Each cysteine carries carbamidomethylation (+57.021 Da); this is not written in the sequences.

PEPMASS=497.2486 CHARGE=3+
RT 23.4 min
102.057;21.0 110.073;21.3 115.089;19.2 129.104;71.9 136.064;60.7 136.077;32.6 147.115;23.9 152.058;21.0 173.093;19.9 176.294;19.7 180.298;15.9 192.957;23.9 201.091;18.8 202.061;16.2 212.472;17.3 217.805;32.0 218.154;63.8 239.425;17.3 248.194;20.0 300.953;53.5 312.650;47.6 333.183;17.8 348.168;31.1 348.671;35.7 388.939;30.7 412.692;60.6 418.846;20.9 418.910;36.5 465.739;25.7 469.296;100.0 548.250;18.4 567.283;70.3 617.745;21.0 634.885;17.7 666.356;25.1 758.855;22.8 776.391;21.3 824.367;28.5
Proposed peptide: SRHENAEVAYDAK
Assignment confidence: 99%
PTMs: none
Theoretical neutral mass: 1488.6957 Da
Observed mass: 1488.724 Da
Stretches of unproven order: S1-N5, A9-Y10
Fragment annotation:
- y1, 147.115
- y2, 218.154
- y3, 333.183
- y5, 567.283
- y6, 666.356
- b5++, 312.650
- b6++, 348.168
- b7, 824.367
- b7++, 412.692
- y1-H2O, 129.104
- Imm-E, 102.057
- Imm-H, 110.073
- Imm-Y, 136.077

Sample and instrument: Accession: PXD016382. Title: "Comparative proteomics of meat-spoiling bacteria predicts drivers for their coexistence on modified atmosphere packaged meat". The sample: material: bacterial cells; medium: meat simulation medium; time: exponential growth phase. Proteins were digested with trypsin. Acquisition details: instrument Q Exactive HF-X, fragmentation HCD.